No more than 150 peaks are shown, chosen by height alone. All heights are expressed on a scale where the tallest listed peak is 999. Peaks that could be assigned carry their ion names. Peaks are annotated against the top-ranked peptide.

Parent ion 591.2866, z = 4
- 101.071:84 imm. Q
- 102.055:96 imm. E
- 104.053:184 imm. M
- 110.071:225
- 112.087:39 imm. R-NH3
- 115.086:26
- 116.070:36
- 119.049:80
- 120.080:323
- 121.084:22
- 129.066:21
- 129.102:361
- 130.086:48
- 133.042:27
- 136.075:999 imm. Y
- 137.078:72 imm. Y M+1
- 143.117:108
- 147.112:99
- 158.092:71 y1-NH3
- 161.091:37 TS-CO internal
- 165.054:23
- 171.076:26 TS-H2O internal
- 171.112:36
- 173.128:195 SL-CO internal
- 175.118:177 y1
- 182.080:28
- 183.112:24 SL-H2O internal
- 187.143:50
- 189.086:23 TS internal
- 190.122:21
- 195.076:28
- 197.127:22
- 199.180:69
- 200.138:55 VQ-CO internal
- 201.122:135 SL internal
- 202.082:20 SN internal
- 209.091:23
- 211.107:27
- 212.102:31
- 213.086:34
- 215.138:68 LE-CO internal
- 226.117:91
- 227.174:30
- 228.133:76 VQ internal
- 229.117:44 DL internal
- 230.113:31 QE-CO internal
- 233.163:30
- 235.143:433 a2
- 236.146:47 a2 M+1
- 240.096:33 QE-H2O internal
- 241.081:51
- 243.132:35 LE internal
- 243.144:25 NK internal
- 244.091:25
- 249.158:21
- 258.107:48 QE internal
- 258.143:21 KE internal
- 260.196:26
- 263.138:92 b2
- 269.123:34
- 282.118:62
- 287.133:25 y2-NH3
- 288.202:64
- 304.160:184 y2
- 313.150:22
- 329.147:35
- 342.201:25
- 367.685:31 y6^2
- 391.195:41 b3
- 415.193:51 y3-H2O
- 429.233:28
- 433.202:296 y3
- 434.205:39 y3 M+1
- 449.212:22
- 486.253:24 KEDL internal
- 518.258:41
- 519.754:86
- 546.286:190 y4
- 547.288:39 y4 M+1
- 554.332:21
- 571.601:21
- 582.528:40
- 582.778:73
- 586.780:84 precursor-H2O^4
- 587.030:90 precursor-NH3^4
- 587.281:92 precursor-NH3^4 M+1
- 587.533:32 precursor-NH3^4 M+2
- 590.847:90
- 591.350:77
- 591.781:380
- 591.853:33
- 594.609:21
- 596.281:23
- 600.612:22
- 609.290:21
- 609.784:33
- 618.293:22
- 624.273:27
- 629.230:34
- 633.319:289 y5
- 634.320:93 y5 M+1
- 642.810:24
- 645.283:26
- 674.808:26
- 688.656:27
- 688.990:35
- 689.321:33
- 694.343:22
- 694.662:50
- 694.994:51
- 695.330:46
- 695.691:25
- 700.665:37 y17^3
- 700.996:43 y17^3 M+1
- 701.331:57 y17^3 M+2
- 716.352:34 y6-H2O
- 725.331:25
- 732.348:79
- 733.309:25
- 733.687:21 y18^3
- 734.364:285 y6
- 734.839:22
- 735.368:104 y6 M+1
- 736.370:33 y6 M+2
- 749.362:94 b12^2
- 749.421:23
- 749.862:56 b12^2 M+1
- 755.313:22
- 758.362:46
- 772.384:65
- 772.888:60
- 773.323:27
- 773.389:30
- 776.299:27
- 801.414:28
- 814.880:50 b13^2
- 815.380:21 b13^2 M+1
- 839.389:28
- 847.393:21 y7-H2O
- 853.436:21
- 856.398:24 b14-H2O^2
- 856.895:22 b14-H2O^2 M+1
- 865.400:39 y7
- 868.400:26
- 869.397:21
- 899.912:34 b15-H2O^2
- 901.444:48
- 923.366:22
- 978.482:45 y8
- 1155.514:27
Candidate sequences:
- YVQESNKYKEDLMTSLEER, probability 99%
Modified residues: none
Intensity explained: 57%
Cleavages seen: 11 of 18
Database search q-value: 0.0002
Protein: Bm3738 (Bm1_42885, A0A0H5S9V5)
Species: Brugia malayi
Measured neutral mass: 2361.117 Da
Order taken from the database: E4-D11

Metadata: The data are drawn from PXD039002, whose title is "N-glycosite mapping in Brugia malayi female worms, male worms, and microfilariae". Sample species: Brugia malayi. Conditions of this sample: material: whole worms; time: adult male; treatment: PNGase F deglycosylation in 18O water; extract: total tryptic peptides (no enrichment). Digestion was done with trypsin. What were the spectra measured on? Q Exactive.